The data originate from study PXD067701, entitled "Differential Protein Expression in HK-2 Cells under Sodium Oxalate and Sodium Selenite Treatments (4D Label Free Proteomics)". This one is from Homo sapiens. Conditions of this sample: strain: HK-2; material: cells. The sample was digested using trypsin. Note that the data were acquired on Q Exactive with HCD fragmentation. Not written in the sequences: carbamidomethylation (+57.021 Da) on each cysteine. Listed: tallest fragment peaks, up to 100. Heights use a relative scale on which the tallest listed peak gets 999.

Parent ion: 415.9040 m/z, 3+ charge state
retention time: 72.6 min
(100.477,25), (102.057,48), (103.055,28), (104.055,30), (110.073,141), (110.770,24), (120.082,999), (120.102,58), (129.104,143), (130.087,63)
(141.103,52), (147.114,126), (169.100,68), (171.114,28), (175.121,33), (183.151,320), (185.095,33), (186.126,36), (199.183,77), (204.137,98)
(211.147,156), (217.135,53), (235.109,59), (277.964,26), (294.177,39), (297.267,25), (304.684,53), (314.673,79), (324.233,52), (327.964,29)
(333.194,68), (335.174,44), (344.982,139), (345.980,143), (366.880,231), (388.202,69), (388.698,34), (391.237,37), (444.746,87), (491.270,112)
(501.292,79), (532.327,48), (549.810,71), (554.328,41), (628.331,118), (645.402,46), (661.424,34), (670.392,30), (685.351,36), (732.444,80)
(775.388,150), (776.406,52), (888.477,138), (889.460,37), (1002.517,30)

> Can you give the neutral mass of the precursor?
The m/z less the proton mass (1.00728), all multiplied by 3, is 1244.690 Da.

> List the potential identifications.
#1 FPIIFHGVMGK - confident, 99%

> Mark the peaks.
immonium M = 104.055; immonium H = 110.073; immonium F = 120.082; y1-H2O = 129.104; y1-NH3 = 130.087; y1 = 147.114; PI-CO internal = 183.151; y2-H2O = 186.126; y2 = 204.137; PI internal = 211.147; a2 = 217.135; y6(2+) = 314.673; PII internal = 324.233; y3 = 335.174; y10(3+) = 366.880; y7(2+) = 388.202; y8(2+) = 444.746; y5 = 491.270; y9(2+) = 501.292; y10(2+) = 549.810; y6 = 628.331; y7 = 775.388; y8 = 888.477